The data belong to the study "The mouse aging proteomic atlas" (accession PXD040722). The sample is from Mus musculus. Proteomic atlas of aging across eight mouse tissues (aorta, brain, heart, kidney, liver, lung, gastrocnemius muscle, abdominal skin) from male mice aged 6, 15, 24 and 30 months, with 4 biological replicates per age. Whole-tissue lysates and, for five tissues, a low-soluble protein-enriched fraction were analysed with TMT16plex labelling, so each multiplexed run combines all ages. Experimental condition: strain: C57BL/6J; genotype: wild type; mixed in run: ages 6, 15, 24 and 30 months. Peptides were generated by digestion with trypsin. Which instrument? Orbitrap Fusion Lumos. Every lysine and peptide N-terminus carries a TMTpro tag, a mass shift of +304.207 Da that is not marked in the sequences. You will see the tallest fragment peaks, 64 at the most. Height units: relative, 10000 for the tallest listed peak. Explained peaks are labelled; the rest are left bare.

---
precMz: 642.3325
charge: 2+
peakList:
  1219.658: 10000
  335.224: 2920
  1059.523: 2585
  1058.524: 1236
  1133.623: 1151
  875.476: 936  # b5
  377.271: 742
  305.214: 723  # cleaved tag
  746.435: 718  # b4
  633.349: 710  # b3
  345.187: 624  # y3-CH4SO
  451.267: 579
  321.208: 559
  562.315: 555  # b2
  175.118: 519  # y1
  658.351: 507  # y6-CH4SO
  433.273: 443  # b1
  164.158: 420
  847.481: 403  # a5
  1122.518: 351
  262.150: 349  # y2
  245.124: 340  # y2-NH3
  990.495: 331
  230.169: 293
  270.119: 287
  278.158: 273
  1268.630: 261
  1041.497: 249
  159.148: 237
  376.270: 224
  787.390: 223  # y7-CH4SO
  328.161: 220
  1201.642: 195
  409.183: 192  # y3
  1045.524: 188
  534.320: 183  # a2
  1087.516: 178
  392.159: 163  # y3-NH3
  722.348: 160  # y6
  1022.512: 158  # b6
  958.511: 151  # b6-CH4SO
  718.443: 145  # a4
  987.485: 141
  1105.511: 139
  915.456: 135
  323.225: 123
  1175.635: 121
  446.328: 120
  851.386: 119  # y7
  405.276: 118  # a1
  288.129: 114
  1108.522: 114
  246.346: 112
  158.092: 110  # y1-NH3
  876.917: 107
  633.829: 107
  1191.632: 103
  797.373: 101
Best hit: QEALEM[+15.9949]SR (near certain)
Modified residues: oxidation on M6 | Molecular formula: C46[13C]7H91N13[15N]2O19S | Monoisotopic mass: 1282.6512 Da | Protein's organism: Mus musculus | Order taken from the database: none